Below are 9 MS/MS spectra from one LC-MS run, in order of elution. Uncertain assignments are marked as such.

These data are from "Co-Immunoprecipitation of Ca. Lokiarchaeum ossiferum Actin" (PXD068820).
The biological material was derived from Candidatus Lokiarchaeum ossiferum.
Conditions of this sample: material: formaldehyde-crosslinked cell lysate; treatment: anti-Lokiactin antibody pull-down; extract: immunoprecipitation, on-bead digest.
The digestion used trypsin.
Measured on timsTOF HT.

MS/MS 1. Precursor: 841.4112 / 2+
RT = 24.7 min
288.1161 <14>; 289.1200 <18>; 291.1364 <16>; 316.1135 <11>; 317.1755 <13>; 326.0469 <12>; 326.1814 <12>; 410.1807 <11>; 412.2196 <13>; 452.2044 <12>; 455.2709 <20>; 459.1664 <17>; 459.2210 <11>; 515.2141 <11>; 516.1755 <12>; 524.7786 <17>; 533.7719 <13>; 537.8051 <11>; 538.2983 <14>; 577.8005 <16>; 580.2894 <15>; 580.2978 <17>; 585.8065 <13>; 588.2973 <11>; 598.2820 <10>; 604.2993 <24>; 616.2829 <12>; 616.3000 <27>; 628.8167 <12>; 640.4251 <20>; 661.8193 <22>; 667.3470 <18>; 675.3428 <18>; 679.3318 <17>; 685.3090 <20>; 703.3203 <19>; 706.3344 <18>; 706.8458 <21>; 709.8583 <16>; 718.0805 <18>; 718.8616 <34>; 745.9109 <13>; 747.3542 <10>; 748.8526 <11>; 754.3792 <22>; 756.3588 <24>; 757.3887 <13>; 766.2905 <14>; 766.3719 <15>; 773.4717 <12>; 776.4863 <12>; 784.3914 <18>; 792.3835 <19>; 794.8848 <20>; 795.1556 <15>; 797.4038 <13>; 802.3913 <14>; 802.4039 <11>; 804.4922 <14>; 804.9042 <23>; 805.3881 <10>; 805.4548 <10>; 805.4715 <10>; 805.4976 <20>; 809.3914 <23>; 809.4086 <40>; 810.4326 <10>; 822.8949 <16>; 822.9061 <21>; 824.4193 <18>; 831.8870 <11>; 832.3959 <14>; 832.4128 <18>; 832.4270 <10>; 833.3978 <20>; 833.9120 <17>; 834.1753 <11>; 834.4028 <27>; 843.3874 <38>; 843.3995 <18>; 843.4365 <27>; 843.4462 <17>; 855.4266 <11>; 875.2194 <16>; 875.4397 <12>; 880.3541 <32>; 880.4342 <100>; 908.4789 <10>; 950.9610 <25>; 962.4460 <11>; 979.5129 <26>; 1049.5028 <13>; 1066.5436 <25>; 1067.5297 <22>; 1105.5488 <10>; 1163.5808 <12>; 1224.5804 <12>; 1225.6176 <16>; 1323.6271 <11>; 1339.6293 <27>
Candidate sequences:
* GITAN[Deamidated]GTSVAQTGSTTSK: 85%
* none of these: 15%
Share of listed intensity explained: 29%
Bond coverage: 7 of 17
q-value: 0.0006
Stretches of unproven order: G1-I2, T3-A4, N5-T7, Q11-T12, G13-K18
Assigned peaks: {"y_6": 580.2978, "y_8": 809.3914, "y_9": 880.4342, "y_10": 979.5129, "y_11": 1066.5436, "y_11(2+)": 533.7719, "y_14": 1339.6293, "y_16(2+)": 756.3588, "b_7": 616.3000, "b_8": 703.3203, "b_9": 802.3913, "y_8-NH3": 792.3835, "y_11-NH3": 1049.5028, "y_13-NH3(2+)": 604.2993, "y_14-NH3(2+)": 661.8193, "y_16-H2O(2+)": 747.3542, "b_7-H2O": 598.2820, "b_8-H2O": 685.3090, "b_9-H2O": 784.3914, "b_10-H2O": 855.4266, "a_7": 588.2973, "parent-H2O(2+)": 832.4128, "internal TAN[Deamidated]": 288.1161}

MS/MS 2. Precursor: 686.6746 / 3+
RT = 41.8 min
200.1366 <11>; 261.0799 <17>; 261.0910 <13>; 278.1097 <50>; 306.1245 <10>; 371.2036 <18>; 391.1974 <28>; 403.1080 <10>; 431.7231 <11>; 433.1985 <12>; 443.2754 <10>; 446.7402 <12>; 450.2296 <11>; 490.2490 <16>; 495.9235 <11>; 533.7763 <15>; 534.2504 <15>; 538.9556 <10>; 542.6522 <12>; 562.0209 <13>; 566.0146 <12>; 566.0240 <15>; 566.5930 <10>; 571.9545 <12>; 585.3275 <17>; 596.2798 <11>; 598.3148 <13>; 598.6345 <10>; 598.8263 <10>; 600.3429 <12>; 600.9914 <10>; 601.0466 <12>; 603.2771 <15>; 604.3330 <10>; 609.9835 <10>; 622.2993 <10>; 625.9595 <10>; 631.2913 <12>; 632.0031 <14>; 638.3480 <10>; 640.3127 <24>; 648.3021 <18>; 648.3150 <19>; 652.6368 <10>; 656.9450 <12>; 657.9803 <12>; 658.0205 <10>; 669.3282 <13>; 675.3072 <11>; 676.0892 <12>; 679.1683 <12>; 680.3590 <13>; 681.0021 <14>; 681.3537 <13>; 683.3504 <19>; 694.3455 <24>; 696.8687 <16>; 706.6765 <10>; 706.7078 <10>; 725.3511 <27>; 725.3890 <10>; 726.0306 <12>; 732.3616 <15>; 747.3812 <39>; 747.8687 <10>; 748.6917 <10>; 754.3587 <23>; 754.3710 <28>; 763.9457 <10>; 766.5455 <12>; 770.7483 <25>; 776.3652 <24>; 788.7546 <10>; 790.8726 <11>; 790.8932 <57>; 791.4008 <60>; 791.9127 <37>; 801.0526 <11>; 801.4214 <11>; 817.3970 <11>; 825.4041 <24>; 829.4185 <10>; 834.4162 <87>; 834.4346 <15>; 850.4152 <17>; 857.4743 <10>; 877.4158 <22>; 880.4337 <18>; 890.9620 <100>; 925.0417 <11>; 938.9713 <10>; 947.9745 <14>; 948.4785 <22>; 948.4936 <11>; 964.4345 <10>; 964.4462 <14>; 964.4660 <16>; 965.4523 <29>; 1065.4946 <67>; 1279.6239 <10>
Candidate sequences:
* YNLSSTLTLTSTQYNSHK: 99%
Share of listed intensity explained: 44%
Bond coverage: 14 of 17
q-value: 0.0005
Termini: one end was not made by the enzyme
Stretches of unproven order: Y14-N15, S16-K18
Assigned peaks: {"y_3": 371.2036, "y_5": 648.3150, "y_6": 776.3652, "y_7": 877.4158, "y_8": 964.4462, "y_9": 1065.4946, "y_11": 1279.6239, "y_11(2+)": 640.3127, "y_12(2+)": 696.8687, "y_13(2+)": 747.3812, "y_14(2+)": 790.8932, "y_15(2+)": 834.4162, "y_16(2+)": 890.9620, "y_17(2+)": 947.9745, "b_2": 278.1097, "b_3": 391.1974, "b_8": 880.4337, "y_5-NH3": 631.2913, "y_15-H2O(2+)": 825.4041, "y_17-H2O(2+)": 938.9713, "b_2-NH3": 261.0910, "b_6-H2O": 648.3021, "parent-NH3(3+)": 681.0021, "y_14(2+) 13C": 791.4008, "y_17(2+) 13C": 948.4785}

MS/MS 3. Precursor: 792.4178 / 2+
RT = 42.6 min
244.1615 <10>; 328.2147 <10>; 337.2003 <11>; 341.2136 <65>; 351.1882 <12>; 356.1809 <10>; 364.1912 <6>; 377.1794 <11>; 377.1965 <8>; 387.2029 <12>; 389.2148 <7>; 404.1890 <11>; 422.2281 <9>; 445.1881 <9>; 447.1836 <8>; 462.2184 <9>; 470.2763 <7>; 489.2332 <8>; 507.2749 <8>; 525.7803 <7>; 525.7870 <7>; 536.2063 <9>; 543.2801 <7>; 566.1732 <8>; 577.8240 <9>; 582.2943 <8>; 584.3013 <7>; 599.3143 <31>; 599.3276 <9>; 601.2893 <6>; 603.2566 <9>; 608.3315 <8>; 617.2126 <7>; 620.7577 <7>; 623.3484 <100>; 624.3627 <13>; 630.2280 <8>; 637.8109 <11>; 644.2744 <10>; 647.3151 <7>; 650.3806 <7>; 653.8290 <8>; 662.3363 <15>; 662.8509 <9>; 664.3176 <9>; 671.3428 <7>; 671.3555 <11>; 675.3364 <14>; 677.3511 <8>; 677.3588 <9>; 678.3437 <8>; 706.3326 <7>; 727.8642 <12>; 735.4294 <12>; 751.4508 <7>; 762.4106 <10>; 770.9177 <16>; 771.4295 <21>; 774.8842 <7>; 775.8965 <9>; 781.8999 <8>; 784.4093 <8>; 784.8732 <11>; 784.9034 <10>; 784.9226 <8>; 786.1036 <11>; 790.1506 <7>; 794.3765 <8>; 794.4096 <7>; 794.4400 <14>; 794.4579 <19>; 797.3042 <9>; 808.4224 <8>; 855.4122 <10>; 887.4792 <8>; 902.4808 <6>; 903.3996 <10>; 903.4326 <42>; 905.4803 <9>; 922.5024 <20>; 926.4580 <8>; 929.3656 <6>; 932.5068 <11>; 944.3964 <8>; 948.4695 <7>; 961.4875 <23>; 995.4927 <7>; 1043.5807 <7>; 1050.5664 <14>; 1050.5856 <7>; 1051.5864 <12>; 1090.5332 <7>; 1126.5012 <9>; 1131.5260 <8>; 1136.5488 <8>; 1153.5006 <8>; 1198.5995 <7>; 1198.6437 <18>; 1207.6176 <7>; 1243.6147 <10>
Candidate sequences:
* LSWFQQK[Carbamyl]PGQPPK: 90%
Share of listed intensity explained: 29%
Bond coverage: 7 of 12
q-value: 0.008
Stretches of unproven order: L1-W3, P8-Q10, P12-K13
Assigned peaks: {"y_2": 244.1615, "y_3": 341.2136, "y_6": 623.3484, "y_7": 794.4579, "y_8": 922.5024, "y_9": 1050.5664, "y_9(2+)": 525.7870, "y_10(2+)": 599.3276, "b_3": 387.2029, "b_5": 662.3363, "b_7": 961.4875, "b_10": 1243.6147, "y_7-NH3(2+)": 389.2148, "y_8-NH3": 905.4803, "internal FQQ": 404.1890}

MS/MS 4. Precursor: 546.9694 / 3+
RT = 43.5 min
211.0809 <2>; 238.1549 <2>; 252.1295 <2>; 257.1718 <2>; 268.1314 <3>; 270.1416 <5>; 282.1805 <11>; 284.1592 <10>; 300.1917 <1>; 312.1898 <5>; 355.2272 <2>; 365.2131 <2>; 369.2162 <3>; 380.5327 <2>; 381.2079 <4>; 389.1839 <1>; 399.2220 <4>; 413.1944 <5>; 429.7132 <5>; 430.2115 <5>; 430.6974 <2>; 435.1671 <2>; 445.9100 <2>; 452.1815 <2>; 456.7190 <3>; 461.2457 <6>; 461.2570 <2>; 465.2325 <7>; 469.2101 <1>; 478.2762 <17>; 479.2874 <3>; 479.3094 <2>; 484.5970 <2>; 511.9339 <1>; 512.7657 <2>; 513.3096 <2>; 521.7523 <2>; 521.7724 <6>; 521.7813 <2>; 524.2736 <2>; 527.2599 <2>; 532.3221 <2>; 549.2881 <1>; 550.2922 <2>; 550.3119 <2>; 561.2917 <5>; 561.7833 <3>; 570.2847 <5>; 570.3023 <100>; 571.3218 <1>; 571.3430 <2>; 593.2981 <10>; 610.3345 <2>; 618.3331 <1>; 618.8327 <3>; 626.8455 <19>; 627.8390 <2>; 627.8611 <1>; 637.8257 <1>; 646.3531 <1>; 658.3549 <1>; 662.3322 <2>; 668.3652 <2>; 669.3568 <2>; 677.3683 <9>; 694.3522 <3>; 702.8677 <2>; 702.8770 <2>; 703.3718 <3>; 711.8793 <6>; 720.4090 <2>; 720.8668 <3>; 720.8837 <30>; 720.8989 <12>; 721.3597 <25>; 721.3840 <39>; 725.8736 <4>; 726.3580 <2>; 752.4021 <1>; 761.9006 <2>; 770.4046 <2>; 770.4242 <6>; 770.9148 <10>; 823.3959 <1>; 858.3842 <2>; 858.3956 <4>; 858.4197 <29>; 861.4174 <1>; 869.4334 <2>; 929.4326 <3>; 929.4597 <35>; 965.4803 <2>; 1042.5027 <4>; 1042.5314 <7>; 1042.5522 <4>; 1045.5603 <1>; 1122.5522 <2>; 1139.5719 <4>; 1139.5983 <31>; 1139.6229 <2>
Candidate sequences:
* VVSTLAITHQDWLR: 40%
* none of these: 60%
Assigned peaks: {"y_9": 1139.5983, "y_9(2+)": 570.3023, "y_10(2+)": 626.8455, "y_11(2+)": 677.3683, "y_12(2+)": 720.8837, "y_13(2+)": 770.4242, "b_6": 571.3430, "y_9-H2O(2+)": 561.2917, "y_9-NH3(2+)": 561.7833, "y_10-NH3(2+)": 618.3331, "y_11-H2O(2+)": 668.3652, "y_12-H2O(2+)": 711.8793, "y_13-NH3(2+)": 761.9006, "b_4-H2O": 369.2162, "y_12(2+) 13C": 721.3840}

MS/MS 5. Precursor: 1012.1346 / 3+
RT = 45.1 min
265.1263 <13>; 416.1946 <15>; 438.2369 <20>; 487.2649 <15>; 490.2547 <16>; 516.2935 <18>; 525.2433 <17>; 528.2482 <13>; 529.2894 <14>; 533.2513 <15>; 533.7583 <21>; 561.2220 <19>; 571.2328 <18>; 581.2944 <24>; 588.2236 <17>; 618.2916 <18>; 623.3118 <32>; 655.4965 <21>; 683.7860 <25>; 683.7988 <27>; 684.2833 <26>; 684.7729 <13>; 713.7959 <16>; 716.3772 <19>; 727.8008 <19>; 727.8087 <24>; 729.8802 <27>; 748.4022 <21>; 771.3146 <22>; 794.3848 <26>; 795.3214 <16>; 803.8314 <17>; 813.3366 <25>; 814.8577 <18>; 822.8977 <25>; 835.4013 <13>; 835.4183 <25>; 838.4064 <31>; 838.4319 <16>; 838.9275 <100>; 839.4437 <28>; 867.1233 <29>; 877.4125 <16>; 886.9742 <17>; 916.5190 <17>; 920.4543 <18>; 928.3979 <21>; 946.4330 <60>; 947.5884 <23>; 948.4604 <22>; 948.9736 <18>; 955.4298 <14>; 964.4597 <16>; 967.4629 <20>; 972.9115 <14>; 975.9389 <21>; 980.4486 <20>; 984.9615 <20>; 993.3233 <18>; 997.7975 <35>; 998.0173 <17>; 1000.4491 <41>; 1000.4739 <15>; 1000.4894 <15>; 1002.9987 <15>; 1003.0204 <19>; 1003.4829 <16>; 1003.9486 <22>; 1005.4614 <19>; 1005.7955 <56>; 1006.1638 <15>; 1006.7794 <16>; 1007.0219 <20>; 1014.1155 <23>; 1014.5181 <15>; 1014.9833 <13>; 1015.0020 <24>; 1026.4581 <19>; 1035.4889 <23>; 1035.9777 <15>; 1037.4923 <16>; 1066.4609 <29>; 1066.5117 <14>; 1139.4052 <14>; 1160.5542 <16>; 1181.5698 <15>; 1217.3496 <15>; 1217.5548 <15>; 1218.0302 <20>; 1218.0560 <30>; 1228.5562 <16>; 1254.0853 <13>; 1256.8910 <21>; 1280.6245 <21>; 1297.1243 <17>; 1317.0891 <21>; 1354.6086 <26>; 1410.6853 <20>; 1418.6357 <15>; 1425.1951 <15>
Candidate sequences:
* TPQNSADC[Carbamidomethyl]TYN[Deamidated]LSSTLTLTSTQYNSHK selected as M+1: 30%
* TPQN[Deamidated]SADC[Carbamidomethyl]TYN[Deamidated]LSSTLTLTSTQYNSHK: 10%
* none of these: 60%
Deamidation and a 13C precursor both add about 1 Da.
Assigned peaks (top candidate): {"y_7": 877.4125, "y_8": 964.4597, "y_9(2+)": 533.2513, "y_17(2+)": 948.4604, "y_20(2+)": 1160.5542, "y_21(2+)": 1218.0560, "b_5": 528.2482, "y_8-H2O": 946.4330, "parent-H2O(3+)": 1005.7955}

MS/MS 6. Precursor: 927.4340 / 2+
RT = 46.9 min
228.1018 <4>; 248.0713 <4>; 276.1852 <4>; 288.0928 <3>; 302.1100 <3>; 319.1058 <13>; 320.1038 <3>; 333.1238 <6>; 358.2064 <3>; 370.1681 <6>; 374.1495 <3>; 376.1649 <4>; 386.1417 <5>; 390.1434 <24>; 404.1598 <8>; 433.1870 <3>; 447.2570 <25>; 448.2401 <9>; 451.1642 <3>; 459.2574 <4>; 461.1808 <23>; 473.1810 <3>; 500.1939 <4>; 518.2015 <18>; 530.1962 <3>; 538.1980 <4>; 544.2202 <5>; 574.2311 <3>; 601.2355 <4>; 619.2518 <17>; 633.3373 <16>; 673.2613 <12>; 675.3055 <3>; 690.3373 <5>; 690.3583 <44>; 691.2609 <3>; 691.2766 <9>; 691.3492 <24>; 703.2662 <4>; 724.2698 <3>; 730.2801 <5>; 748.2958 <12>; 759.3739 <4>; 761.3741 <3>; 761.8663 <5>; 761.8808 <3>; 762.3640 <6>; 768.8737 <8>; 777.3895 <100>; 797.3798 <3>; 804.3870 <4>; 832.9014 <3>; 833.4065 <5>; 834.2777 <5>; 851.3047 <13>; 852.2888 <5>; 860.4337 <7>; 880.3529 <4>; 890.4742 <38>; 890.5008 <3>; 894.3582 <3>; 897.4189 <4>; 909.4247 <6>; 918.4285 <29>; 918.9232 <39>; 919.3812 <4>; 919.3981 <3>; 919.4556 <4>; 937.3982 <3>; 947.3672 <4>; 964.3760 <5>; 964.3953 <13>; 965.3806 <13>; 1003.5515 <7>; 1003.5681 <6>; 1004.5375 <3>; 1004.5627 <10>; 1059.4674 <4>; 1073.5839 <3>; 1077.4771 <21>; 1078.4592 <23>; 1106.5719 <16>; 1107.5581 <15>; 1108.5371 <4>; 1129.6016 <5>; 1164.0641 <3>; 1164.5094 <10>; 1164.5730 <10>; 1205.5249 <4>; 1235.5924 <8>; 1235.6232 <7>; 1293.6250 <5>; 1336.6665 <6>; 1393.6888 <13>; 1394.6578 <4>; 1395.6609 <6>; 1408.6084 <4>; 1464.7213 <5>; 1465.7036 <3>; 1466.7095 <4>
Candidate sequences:
* STMMSGEGVIC[Carbamidomethyl]QLTGPGK selected as M+1: 45%
* none of these: 55%
Assigned peaks: {"y_4": 358.2064, "y_5": 459.2574, "y_8": 860.4337, "y_11": 1129.6016, "y_16(2+)": 832.9014, "b_4": 451.1642, "b_5": 538.1980, "b_7": 724.2698, "b_9": 880.3529, "parent-NH3(2+)": 918.4285, "y_16(2+) 13C": 833.4065, "parent-NH3(2+) 13C": 918.9232}

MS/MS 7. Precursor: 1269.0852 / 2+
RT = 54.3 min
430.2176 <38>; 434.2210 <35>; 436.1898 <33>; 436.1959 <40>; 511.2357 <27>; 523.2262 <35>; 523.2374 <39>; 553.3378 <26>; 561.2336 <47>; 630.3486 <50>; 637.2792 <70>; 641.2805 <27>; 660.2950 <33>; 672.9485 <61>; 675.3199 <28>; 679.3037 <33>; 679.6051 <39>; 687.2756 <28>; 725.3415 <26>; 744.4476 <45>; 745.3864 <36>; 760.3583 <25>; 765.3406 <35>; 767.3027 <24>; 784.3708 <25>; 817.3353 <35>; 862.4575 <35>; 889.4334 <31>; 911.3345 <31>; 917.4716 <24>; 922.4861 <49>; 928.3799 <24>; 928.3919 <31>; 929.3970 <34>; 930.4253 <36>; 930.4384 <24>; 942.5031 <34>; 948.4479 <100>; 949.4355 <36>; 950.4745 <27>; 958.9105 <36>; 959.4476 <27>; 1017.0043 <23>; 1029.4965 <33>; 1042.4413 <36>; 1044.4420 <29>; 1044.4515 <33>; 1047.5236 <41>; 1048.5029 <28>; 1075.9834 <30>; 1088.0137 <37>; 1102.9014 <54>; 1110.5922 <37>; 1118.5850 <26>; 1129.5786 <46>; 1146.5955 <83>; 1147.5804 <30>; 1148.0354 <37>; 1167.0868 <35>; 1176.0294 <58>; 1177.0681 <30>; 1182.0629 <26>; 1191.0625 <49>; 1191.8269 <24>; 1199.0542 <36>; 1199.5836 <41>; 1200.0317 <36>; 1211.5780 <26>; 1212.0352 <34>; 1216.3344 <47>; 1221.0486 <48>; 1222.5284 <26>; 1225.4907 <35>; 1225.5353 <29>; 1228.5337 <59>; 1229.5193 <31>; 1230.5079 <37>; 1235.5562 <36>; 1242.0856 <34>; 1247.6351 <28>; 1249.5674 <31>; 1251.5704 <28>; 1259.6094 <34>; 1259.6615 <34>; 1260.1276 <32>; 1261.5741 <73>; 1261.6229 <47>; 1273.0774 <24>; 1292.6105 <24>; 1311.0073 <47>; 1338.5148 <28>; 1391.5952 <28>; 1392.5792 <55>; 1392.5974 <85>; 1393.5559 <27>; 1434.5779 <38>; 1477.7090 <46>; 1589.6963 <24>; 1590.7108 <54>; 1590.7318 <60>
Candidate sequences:
* GMGTASTAASIVVYWNYQNSTC[Carbamidomethyl]R: 90%
Share of listed intensity explained: 21%
Bond coverage: 11 of 22
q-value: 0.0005
Termini: one end was not made by the enzyme
Stretches of unproven order: G1-S6, T7-I11, T21-R23
Assigned peaks: {"y_3": 436.1959, "y_4": 523.2262, "y_5": 637.2792, "y_6": 765.3406, "y_7": 928.3919, "y_8": 1042.4413, "y_9": 1228.5337, "y_10": 1391.5952, "y_12": 1589.6963, "y_17(2+)": 1017.0043, "b_11": 948.4479, "b_12": 1047.5236, "b_13": 1146.5955, "b_10-H2O": 817.3353, "b_11-H2O": 930.4384, "b_12-H2O": 1029.4965, "b_15-H2O": 1477.7090, "y_7 13C": 929.3970}

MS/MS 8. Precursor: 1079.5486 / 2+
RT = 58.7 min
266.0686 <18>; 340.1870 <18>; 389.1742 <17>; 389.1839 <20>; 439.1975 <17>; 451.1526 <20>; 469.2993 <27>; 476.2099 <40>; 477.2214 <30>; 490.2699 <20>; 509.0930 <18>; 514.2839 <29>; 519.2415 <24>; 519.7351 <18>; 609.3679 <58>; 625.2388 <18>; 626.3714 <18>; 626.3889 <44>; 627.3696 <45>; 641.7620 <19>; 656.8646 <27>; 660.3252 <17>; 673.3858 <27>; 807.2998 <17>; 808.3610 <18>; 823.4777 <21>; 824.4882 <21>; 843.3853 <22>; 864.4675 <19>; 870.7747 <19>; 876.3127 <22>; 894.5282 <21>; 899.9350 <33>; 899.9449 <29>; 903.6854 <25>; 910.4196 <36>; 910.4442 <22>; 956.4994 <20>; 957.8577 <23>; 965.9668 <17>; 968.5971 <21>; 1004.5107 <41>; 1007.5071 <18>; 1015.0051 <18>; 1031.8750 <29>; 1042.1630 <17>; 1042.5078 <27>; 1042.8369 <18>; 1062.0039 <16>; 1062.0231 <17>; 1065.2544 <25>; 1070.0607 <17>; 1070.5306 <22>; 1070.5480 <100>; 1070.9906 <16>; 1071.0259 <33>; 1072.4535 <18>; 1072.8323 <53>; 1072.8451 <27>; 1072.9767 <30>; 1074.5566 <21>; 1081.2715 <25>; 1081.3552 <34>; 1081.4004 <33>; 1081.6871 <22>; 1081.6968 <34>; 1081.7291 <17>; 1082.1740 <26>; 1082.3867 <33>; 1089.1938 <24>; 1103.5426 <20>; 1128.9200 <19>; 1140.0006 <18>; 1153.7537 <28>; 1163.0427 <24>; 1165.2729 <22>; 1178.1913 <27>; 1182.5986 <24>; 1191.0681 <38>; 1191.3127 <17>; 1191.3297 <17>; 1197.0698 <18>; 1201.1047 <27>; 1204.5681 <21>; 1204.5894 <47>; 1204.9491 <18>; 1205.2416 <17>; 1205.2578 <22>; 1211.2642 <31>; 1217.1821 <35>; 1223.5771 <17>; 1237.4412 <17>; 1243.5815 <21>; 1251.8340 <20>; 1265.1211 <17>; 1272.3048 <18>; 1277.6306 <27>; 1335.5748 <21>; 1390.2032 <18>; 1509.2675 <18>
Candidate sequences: not identified

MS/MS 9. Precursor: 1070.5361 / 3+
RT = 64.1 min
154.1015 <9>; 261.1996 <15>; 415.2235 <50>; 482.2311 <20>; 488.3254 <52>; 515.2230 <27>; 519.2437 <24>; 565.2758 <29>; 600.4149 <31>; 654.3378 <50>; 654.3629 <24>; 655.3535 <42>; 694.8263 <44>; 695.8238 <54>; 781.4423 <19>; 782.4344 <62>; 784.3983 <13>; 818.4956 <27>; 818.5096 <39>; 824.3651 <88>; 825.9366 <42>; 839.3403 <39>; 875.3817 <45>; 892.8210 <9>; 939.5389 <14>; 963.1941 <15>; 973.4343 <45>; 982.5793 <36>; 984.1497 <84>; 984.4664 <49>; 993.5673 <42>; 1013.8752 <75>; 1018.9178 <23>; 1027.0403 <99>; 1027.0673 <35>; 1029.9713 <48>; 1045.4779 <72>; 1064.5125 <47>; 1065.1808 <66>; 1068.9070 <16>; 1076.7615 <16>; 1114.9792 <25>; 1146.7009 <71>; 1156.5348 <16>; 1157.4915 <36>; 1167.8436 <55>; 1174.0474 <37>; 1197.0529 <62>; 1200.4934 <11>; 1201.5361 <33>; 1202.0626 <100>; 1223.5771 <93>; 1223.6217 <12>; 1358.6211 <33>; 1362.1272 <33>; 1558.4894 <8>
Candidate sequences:
* LFGC[Carbamidomethyl]EHANVQPYSGSPANQAVYFALLNLK selected as M+1: 40%
* LFGC[Carbamidomethyl]EHAN[Deamidated]VQPYSGSPANQAVYFALLNLK: 10%
* none of these: 50%
Deamidation and a 13C precursor both add about 1 Da.
Assigned peaks (top candidate): {"y_5": 600.4149, "y_7": 818.5096, "y_14(2+)": 781.4423, "y_19(2+)": 1027.0403, "b_10": 1156.5348, "b_15(2+)": 824.3651, "parent-NH3(3+)": 1064.5125}